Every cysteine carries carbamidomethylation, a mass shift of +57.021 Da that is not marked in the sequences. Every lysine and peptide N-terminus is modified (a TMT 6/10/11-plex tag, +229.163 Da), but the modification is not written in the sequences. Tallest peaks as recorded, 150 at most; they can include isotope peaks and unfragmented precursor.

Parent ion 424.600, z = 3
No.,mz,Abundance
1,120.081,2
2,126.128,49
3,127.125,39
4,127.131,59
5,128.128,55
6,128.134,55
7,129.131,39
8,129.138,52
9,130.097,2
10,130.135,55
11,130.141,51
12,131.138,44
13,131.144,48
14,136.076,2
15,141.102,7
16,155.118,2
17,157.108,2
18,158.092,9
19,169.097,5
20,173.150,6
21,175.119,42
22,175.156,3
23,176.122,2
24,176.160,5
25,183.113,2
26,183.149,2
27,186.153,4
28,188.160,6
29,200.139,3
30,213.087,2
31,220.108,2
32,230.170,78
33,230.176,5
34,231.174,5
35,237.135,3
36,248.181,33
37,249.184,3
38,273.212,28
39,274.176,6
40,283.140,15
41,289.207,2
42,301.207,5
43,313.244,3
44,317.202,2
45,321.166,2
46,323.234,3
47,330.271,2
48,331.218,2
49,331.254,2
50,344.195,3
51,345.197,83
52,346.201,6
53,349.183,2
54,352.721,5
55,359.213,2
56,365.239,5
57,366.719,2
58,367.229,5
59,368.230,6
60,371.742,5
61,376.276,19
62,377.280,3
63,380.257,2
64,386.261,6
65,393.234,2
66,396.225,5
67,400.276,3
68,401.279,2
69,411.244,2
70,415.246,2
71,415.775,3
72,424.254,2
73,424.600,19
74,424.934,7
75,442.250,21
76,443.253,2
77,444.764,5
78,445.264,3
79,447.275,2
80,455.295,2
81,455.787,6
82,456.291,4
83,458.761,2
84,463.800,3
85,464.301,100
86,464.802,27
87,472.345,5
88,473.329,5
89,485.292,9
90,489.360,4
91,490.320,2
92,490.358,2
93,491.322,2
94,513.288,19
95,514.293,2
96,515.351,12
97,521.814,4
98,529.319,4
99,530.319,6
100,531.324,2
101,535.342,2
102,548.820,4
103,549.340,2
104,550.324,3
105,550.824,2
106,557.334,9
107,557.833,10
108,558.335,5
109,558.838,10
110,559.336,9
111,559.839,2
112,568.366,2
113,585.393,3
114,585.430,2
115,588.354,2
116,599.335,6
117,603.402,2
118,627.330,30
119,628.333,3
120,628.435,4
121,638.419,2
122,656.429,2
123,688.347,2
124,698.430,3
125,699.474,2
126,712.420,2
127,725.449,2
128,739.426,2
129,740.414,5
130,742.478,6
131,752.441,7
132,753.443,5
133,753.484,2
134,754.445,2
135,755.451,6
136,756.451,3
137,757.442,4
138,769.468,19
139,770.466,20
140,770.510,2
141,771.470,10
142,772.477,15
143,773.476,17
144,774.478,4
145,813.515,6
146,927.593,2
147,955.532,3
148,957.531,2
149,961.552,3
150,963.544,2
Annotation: 175.119 is y1+ +R, 323.234 is y3++ +IK, 380.257 is y4++ +N, 415.775 is y5++ +A, 927.593 is y6+ +P, 464.301 is y6++, 345.197 is b1+ +D, 442.250 is b2+ +P, 513.288 is b3+ +A, 627.330 is b4+ +N, 740.414 is b5+ +I, 549.340 is b6++ +K, 157.108 is y1-H2O+, 158.092 is y1-NH3+, 515.351 is y2-NH3+, 628.435 is y3-NH3+, 742.478 is y4-NH3+, 371.742 is y4-NH3++, 813.515 is y5-NH3+, 455.787 is y6-NH3++, 317.202 is a1+, 485.292 is a3+, 599.335 is a4+, 712.420 is a5+, 424.600 is precursor+++, 141.102 is PA-CO internal, 169.097 is PA internal, 283.140 is PAN internal, 396.225 is PANI internal, 585.393 is NIK internal, 656.429 is ANIK internal, 753.484 is PANIK internal, 230.170 is whole tag, 126.128 is reporter, 127.125 is reporter, 127.131 is reporter, 128.128 is reporter, 128.134 is reporter, 129.131 is reporter, 129.138 is reporter, 130.135 is reporter, 130.141 is reporter, 131.138 is reporter, 131.144 is reporter, 176.122 is y1+ isotope, 231.174 is whole tag isotope, 346.201 is b1+ isotope, 424.934 is precursor+++ isotope, 443.253 is b2+ isotope, 456.291 is y6-NH3++ isotope, 464.802 is y6++ isotope, 514.293 is b3+ isotope, 628.333 is b4+ isotope
Rank 1: DPANIKR (very strong)
Elemental formula: C50[13C]8H100N14[15N]2O15
Theoretical neutral mass: 1270.7763 Da
Intensity explained: 71%
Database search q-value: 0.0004
Protein match: Glyceraldehyde-3-phosphate dehydrogenase (LOC108352348, E9PTN6)
Residues: 79-85
Protein's organism: Rattus norvegicus

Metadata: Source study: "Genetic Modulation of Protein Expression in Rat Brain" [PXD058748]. The sample was prepared from Rattus norvegicus. Sample details: material: whole brain. Enzyme used for proteolysis: trypsin. Mass spectrometer Orbitrap Fusion, fragmentation HCD.